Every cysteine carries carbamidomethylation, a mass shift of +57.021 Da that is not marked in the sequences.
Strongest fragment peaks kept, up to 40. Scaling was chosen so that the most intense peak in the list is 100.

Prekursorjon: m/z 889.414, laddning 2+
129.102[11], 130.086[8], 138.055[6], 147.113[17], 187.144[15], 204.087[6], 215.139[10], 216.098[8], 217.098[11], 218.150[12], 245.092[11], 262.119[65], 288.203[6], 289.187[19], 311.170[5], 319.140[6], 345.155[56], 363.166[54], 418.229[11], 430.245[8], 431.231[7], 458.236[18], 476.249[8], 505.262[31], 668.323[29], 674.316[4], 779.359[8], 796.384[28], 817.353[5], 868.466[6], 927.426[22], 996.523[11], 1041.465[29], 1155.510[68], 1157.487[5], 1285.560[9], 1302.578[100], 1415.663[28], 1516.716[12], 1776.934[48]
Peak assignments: 1302.578 (y11), 1155.510 (y10), 262.119 (b2), 345.155 (b3-H2O), 363.166 (b3), 505.262 (y5), 1041.465 (y9), 668.323 (y6), 1415.663 (y12), 796.384 (y7), 927.426 (y8), 289.187 (y3), 458.236 (b4-H2O), 147.113 (y1), 187.144 (TL-CO internal), 218.150 (y2), 1516.716 (y13), 245.092 (b2-NH3), 129.102 (y1-H2O), 418.229 (y4), 215.139 (TL internal), 1285.560 (y11-NH3), 130.086 (y1-NH3), 779.359 (y7-NH3), 216.098 (NT internal), 476.249 (b4)
Possible sequences: {"FNTLFNNMQYSEAAK": 0.99}
PTMs: none
Chemical formula: C79H116N20O25S
Theoretical neutral mass: 1776.8141 Da
Bond coverage: 13 of 14
Source protein: Clathrin heavy chain (NEMVEDRAFT_v1g163153, A7RVC0)
Location: 368-382

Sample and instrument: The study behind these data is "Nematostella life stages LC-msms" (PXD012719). The sample is from Nematostella vectensis. The peptides result from digestion with trypsin. Spectra were acquired on Q Exactive. Charge deconvolution was applied to those fragments whose charge was readable.